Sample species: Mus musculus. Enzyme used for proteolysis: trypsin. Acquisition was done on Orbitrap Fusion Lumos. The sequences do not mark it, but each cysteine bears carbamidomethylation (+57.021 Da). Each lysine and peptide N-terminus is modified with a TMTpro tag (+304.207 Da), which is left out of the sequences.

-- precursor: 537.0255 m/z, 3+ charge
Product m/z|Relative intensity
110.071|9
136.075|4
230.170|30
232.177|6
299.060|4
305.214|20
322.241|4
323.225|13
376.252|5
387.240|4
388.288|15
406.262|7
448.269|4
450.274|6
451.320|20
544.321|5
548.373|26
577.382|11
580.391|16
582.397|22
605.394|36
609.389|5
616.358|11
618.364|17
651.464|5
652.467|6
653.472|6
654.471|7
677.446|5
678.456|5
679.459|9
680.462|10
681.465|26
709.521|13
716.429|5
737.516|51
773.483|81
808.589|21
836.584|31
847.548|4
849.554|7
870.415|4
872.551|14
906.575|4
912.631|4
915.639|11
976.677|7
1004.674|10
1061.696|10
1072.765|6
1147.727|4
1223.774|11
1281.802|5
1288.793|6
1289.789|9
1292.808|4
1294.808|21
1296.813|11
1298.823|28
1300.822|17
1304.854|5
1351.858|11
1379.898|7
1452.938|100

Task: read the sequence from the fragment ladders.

Precursor m/z = 537.0255, charge = 3+, neutral mass = 1608.055 Da.

Start at 19.018 (water plus a proton) and follow the y series from the C-terminus:
y1 451.320: +432.302 = K(+304.21)
y2 548.373: +97.053 = P
y3 605.394: +57.021 = G
y5 773.483: +168.089 = perhaps A + P (order unknown)
y6 872.551: +99.068 = V
From the final y ion to the whole peptide (MH+): 736.51 = K(+304.21) with the terminal +304.21

b series (read from the N-terminus; start 1.007, a proton):
b1 737.516: +736.509 = K(+304.21) with the terminal +304.21
b2 836.584: +99.068 = V
b4 1004.674: +168.090 = perhaps A + P (order unknown)
b5 1061.696: +57.022 = G
Interval from the last b ion to the full peptide (MH+ less H2O): 529.36 = perhaps K(+304.21) + P (order unknown)

The steps fix KV[168.090 Da]GPK, where a mass stands for residues that they leave open.

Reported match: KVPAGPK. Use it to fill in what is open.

- PA: calculated 168.090, observed 168.090
The peptide's calculated mass is 1608.054 Da.

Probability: 99%
Fragment annotation: cleaved tag at 305.214 | y1 at 451.320 | y2 at 548.373 | y3 at 605.394 | a1 at 709.521 | b1 at 737.516 | y5 at 773.483 | a2 at 808.589 | b2 at 836.584 | y6 at 872.551 | a4 at 976.677 | b4 at 1004.674 | b5 at 1061.696